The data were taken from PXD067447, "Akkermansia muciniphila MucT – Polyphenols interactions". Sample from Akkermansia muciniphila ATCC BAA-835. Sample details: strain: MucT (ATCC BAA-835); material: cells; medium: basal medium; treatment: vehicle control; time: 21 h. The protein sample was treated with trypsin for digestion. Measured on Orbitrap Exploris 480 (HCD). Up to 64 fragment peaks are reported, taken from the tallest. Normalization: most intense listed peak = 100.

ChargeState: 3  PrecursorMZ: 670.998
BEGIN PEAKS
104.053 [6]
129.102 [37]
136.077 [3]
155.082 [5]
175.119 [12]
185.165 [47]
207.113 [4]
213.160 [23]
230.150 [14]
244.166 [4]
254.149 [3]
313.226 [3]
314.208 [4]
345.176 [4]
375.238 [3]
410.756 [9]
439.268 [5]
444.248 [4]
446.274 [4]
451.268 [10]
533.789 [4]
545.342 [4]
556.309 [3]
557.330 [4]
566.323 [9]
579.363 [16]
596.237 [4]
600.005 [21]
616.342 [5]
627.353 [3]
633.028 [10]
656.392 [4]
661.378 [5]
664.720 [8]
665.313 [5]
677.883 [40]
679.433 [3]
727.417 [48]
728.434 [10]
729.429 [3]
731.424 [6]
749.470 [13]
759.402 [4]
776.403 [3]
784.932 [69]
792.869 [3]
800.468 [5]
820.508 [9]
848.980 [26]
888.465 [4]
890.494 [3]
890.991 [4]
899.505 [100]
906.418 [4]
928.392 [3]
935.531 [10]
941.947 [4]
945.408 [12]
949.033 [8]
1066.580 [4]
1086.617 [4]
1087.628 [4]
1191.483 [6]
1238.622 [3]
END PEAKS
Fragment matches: {"y1 +R": 175.119, "y3 +YL": 451.268, "y4 +K": 579.363, "y6 +AV": 749.470, "y6^2": 375.238, "y7 +A": 820.508, "y7^2": 410.756, "y8 +D": 935.531, "y9 +M": 1066.580, "y9^2": 533.789, "y11 +GD": 1238.622, "y14^2 +ECN": 792.869, "y16^2 +LN": 906.418, "y17^2 +A": 941.947, "b3 +KAL": 313.226, "b5 +NE": 556.309, "b9": 945.408, "b11 +MD": 1191.483, "b11^2": 596.237, "b9-17": 928.392, "parent-17^3": 665.313, "immonium M": 104.053, "immonium Y": 136.077}
Candidates:
* KALNECNGDMDAAVKYLR, very high, 99%
Modified residues: none
Chemical formula: C84H139N25O28S2
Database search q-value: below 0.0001
Source protein: Elongation factor Ts (tsf, B2UPX5)
Precursor neutral mass: 2009.972 Da
Apparently also in the isolation window: LVTKDVPIRQEWVGTLR, 3+, precursor 670.72. Ions: b2 213.160, b3 314.208, y4 446.274, y5 545.342, b5 557.330, y6 731.424